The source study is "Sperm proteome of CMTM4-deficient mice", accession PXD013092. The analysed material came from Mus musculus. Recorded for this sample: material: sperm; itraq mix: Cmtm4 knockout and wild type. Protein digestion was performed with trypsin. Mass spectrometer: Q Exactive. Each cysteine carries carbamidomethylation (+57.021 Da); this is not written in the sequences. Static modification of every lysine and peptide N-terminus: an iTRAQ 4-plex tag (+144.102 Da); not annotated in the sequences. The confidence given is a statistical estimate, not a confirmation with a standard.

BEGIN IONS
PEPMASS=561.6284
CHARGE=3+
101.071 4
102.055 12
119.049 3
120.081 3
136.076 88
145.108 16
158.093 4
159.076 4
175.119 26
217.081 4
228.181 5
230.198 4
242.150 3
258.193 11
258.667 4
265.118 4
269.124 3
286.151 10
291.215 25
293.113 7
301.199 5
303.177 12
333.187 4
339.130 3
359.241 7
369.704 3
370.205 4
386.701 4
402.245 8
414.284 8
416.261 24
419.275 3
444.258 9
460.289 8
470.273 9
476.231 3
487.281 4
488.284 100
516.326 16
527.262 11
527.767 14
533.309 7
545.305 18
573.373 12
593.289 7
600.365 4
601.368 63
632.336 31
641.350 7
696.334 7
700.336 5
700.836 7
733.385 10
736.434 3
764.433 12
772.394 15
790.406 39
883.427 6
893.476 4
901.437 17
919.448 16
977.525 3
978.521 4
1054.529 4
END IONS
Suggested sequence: ITEIYEGTSEIQR
Probability correct: 0.99
Calculated mass: 1681.8645 Da
Intensity explained: 75%
Protein's organism: Mus musculus
Precursor neutral mass: 1681.863 Da
Ion assignments: 175.119 = y1+ +R; 303.177 = y2+ +Q; 416.261 = y3+ +I; 545.305 = y4+ +E; 632.336 = y5+ +S; 733.385 = y6+ +T; 790.406 = y7+ +G; 919.448 = y8+ +E; 258.193 = b1+ +I; 359.241 = b2+ +T; 488.284 = b3+ +E; 601.368 = b4+ +I; 764.433 = b5+ +Y; 893.476 = b6+ +E; 158.093 = y1-NH3+; 286.151 = y2-NH3+; 772.394 = y7-H2O+; 386.701 = y7-H2O++; 901.437 = y8-H2O+; 470.273 = b3-H2O+; 230.198 = a1+; 460.289 = a3+; 573.373 = a4+; 736.434 = a5+; 159.076 = int GT; 217.081 = int SE; 242.150 = int IQ; 265.118 = int YE-CO; 293.113 = int YE; 101.071 = imm. Q; 102.055 = imm. E; 136.076 = imm. Y; 145.108 = tag ion